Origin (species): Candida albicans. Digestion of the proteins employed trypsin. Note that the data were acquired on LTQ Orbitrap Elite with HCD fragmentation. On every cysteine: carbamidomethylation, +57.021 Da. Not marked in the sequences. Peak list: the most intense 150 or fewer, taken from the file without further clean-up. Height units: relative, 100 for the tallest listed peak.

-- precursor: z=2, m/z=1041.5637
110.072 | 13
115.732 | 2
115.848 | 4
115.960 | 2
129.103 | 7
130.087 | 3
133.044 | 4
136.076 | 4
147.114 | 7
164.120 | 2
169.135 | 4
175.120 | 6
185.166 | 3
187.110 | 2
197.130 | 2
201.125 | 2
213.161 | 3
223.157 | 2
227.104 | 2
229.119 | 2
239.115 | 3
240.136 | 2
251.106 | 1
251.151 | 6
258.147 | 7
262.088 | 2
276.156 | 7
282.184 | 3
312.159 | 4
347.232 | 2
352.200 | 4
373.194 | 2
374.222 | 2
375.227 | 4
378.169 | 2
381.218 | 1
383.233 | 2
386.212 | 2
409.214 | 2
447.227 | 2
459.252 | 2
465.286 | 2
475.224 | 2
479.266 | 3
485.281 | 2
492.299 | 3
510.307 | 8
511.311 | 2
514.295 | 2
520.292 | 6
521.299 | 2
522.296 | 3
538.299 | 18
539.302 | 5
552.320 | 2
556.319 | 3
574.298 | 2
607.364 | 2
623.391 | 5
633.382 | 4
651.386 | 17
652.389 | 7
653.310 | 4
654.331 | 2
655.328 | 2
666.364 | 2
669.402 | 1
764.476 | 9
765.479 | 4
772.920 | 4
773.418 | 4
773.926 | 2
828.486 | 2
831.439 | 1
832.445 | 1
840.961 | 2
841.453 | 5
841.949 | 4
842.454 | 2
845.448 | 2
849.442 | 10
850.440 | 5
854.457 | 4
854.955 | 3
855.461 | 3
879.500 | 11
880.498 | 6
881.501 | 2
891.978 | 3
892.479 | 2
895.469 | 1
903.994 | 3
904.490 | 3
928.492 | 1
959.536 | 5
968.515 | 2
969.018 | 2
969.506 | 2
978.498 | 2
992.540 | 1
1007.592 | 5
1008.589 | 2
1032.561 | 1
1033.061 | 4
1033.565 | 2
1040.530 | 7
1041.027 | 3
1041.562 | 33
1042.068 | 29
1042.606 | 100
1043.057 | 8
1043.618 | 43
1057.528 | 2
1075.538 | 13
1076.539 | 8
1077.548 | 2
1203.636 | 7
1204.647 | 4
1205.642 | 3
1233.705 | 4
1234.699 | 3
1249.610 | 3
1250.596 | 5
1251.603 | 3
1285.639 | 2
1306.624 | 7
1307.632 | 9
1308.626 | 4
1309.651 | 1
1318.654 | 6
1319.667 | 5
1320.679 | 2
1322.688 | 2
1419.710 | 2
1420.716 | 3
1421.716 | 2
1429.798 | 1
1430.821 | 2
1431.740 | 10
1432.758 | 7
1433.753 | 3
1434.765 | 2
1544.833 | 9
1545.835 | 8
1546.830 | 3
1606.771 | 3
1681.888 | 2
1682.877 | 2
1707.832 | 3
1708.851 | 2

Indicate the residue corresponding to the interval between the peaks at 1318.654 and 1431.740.
Taking the difference yields 113.086, in agreement with leucine or isoleucine (L/I), residue mass 113.084.

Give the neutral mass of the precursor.
Evaluating 2 × (m/z − 1.00728) gives 2081.113 Da.

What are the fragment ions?
110.072 is H immonium, 129.103 is y1-H2O, 130.087 is y1-NH3, 136.076 is Y immonium, 147.114 is y1, 169.135 is internal PV-CO, 187.110 is b2, 197.130 is internal PV, 201.125 is internal SL, 223.157 is internal HL-CO, 227.104 is internal PE, 229.119 is internal ID, 239.115 is internal TH, 251.151 is internal HL, 258.147 is y2-H2O, 276.156 is y2, 282.184 is b3-H2O, 312.159 is internal PVD, 352.200 is internal LTH, 375.227 is y3, 378.169 is internal VDY, 383.233 is b4-H2O, 465.286 is internal LTHL, 475.224 is internal PVDY, 479.266 is internal HLID, 510.307 is a5, 511.311 is a5 iso1, 520.292 is b5-H2O, 521.299 is b5-H2O iso1, 538.299 is b5, 539.302 is b5 iso1, 623.391 is a6, 633.382 is b6-H2O, 651.386 is b6, 652.389 is b6 iso1, 653.310 is y5, 764.476 is b7, 765.479 is b7 iso1, 772.920 is b14++, 773.418 is b14++ iso1, 773.926 is b14++ iso2, 831.439 is y7-H2O, 832.445 is y7-H2O iso1, 841.453 is y14++, 841.949 is y14++ iso1, 842.454 is y14++ iso2, 845.448 is b15-H2O++, 849.442 is y7, 850.440 is y7 iso1, 854.457 is b15++, 854.955 is b15++ iso1, 855.461 is b15++ iso2, 879.500 is b8, 880.498 is b8 iso1, 881.501 is b8 iso2, 891.978 is y15++, 892.479 is y15++ iso1, 895.469 is b16-NH3++, 903.994 is b16++, 904.490 is b16++ iso1, 968.515 is b17++, 969.018 is b17++ iso1, 978.498 is y8, 1007.592 is b9, 1008.589 is b9 iso1, 1032.561 is precursor-H2O++, 1033.061 is precursor-NH3++, 1033.565 is precursor-NH3++ iso1, 1041.562 is precursor++, 1042.068 is precursor++ iso1, 1057.528 is y9-H2O, 1075.538 is y9, 1076.539 is y9 iso1, 1077.548 is y9 iso2, 1203.636 is y10, 1204.647 is y10 iso1, 1205.642 is y10 iso2, 1233.705 is b11, 1234.699 is b11 iso1, 1318.654 is y11, 1319.667 is y11 iso1, 1320.679 is y11 iso2, 1429.798 is b13, 1431.740 is y12, 1544.833 is b14, 1545.835 is b14 iso1, 1546.830 is b14 iso2, 1681.888 is y14

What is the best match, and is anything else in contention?
VSLTHLIDKPEPVDYVEK [99%]
Probable second peptide in the scan: VLCTGELGPSYENTVFHR, charge 2, m/z 1040.00; its peaks: 175.120 is y1, 213.161 is b2, 373.194 is b3, 459.252 is y3, 1249.610 is y10, 1306.624 is y11, 1419.710 is y12